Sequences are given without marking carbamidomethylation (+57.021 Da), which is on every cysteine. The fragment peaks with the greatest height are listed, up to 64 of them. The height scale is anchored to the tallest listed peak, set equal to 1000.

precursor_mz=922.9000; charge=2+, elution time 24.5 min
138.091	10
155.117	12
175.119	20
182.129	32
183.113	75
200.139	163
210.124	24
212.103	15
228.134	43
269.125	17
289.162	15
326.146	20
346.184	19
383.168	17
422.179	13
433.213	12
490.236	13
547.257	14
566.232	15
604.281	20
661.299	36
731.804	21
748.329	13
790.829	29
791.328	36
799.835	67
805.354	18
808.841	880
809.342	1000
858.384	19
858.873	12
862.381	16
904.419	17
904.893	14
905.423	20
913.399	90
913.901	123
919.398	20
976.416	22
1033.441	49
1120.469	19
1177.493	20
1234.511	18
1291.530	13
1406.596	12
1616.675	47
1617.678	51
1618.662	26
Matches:
1. QVPGGGGGGGSGGGGGSGGGGSGGGR as its M+1 isotope [90%]
Explained intensity: 90% | Bond coverage: 21 of 25 | Taxon: Homo sapiens | Neutral mass: 1843.785 Da (M+1 peak) | Order not shown by the fragments: P3-G4
Fragment matches:
175.12,y1
200.14,a2
210.12,b2-H2O
212.10,internal PGG
228.13,b2
269.13,internal PGGG
289.16,y3
326.15,internal PGGGG
346.18,y4
383.17,internal PGGGGG
433.21,y5
490.24,y6
547.26,y7
604.28,y8
661.30,y9
731.80,y22(2+)
748.33,y10
799.84,y24-H2O(2+)
805.35,y11
808.84,y24(2+)
809.34,y24(2+) M+1
858.38,y25(2+)
862.38,y12
913.40,p-H2O(2+)
913.90,p-NH3(2+)
919.40,y13
976.42,y14
1033.44,y15
1120.47,y16
1177.49,y17
1234.51,y18
1291.53,y19
1616.68,y24
1617.68,y24 M+1

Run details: Sample: Homo sapiens. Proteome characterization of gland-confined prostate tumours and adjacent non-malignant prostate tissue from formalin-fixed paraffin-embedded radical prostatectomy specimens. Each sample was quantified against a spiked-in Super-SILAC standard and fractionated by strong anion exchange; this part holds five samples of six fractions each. The protease used was trypsin. The fragmentation method was HCD.